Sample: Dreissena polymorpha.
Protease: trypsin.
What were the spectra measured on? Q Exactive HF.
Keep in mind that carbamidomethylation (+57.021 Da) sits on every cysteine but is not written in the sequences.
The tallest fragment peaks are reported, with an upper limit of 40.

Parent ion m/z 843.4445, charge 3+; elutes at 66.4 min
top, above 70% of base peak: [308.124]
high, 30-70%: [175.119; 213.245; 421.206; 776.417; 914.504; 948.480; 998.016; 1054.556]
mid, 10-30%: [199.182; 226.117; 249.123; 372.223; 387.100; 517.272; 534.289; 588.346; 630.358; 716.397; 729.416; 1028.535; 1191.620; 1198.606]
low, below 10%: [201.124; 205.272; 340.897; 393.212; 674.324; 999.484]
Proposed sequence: SGYLIVQTDKPLYNPTQTVNVR with a sodium ion in place of a proton (+21.982 Da); the site is not settled (very likely)
Source protein: NTR domain-containing protein (DPMN_172131, A0A9D4E2J1); Protein positions: 129-150; Taxon: Dreissena polymorpha; Neutral mass: 2527.312 Da
Peak annotations:
175.119 y1
201.124 TV internal
308.124 b3
393.212 a4
421.206 b4
534.289 b5
588.346 y5
716.397 y6
914.504 y8
948.480 y16^2
998.016 y17^2
999.484 b9
1028.535 y9
1054.556 y18^2
1191.620 y10